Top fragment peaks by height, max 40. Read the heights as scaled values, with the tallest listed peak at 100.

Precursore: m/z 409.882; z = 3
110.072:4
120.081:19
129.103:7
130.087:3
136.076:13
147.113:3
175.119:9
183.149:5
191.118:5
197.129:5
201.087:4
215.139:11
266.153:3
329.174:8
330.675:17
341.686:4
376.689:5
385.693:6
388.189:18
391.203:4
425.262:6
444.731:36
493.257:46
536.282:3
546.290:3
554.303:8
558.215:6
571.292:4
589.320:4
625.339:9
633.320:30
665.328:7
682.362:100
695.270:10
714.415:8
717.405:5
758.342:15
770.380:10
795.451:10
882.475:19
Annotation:
y1 +R	175.12
y4²⁺ +AER	266.15
y5²⁺ +E	330.68
y6²⁺ +D	388.19
y7²⁺ +L	444.73
y8²⁺ +P	493.26
y8³⁺	329.17
y6-NH3	758.34
a2	215.14
Likeliest peptide: ELPLDEAERR
Conf.: very strong
Mods: none | Chemical formula: C51H86N16O19 | Calculated monoisotopic mass: 1226.6255 Da | Protein match: BZIP domain-containing protein (PPAR00522_LOCUS14083, A0A7S0VB73)

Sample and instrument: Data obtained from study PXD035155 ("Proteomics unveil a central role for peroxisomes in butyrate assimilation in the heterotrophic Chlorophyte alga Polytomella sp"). The specimen is from Polytomella sp. SAG 198.80. Recorded for this sample: strain: SAG 198.80; material: cells; medium: HAP medium with acetate (1 gC/L); time: exponential growth phase. Digestion: trypsin. Measured on Q Exactive HF.